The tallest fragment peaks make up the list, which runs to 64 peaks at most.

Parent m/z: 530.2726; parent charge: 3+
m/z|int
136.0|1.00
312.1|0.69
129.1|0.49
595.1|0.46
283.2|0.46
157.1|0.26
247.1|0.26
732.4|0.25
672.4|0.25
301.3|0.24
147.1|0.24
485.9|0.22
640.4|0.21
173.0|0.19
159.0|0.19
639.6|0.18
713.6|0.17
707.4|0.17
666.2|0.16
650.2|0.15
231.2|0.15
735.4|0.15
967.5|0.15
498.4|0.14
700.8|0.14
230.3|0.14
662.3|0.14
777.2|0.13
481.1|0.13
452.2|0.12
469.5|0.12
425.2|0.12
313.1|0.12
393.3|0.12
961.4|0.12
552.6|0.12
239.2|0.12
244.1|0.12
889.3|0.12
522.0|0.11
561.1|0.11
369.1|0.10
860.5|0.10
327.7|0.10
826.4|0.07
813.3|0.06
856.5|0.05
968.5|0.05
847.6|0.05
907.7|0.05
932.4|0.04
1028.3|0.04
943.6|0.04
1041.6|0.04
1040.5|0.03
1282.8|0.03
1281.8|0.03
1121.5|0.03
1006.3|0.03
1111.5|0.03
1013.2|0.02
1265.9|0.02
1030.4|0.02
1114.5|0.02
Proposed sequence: YFGFITKHPADHR
Probability: 99%
PTMs: none; Chemical formula: C75H105N21O18; Calculated monoisotopic mass: 1587.7946 Da; Mass error: +0.8 ppm; Share of listed intensity explained: 40%; Bonds covered: 7 of 12; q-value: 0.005; Source protein: C-Jun-amino-terminal kinase-interacting protein 1 (Mapk8ip1, Q9WVI9); Species: Mus musculus; Neutral mass: 1587.796 Da
Explained peaks: Imm-Y = 136.0; y1-H2O or y2 2+ = 157.1; a2 = 283.2; y2 = 312.1; y8 2+ or y4-NH3 = 481.1; y4 = 498.4; y5 = 595.1; b11 2+ = 639.6; y12 2+ = 713.6; y6 = 732.4; y7 = 860.5; y8-H2O = 943.6; y8 = 961.4

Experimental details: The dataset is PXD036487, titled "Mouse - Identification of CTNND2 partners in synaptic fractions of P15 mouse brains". Taxon: Mus musculus. Conditions of this sample: strain: Swiss; material: brain synaptic membrane fraction; time: postnatal day 15. Digestion: trypsin. MS2 spectra: HCD, acquired on Orbitrap Fusion. Low-resolution MS/MS; allow 0.5 m/z on fragment masses.